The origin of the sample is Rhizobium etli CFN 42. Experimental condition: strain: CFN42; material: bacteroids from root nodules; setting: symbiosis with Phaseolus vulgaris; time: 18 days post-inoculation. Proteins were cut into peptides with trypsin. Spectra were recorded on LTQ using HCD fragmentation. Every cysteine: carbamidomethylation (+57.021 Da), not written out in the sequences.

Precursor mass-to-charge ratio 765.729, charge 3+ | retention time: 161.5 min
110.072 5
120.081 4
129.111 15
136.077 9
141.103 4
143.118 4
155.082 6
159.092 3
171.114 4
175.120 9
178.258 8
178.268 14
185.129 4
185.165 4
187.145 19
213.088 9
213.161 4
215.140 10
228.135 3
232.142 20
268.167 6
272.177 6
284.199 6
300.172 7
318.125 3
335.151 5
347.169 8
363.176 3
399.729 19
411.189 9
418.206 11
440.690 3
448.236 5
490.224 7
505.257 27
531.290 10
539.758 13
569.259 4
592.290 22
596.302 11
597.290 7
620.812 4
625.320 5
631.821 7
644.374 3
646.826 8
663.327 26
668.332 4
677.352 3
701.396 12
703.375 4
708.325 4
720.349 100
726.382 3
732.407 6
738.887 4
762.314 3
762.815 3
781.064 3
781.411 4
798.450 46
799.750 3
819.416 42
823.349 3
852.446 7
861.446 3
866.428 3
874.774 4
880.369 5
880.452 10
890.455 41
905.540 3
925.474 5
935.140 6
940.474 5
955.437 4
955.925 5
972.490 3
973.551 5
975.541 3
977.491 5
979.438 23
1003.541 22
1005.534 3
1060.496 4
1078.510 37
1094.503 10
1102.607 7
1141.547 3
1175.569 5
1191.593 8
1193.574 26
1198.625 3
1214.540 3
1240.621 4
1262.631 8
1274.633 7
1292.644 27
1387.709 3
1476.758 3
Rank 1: TLPDPTPAEDGVVIAVGASGLCR [confident]
Modified residues: only the fixed ones | Matched intensity: 49% | Bond coverage: 14 of 22 | From protein: Probable alcohol dehydrogenase protein (RHE_CH01189, Q2KAZ2) | Species: Rhizobium etli | Order not fixed by the main ion series: T1-L2, P3-T6, P7-G11
Marked peaks:
143.12 int(AV-CO)
171.11 int(AV)
175.12 y1
185.13 int(IA)
185.17 int(VI-CO)
187.15 a2
213.09 int(PD)
213.16 int(VI)
215.14 b2
228.14 int(AVG)
284.20 a3
318.13 y2-NH3
335.15 y2
411.19 int(PDPT)
448.24 y3
505.26 y4
569.26 int(PAEDGV)
592.29 y5
625.32 b6
663.33 y6
720.35 y7
819.42 y8
890.46 y9
1003.54 y10
1094.50 b11
1102.61 y11
1175.57 b12-H2O
1193.57 b12
1274.63 b13-H2O
1292.64 b13
1387.71 b14-H2O
1476.76 b15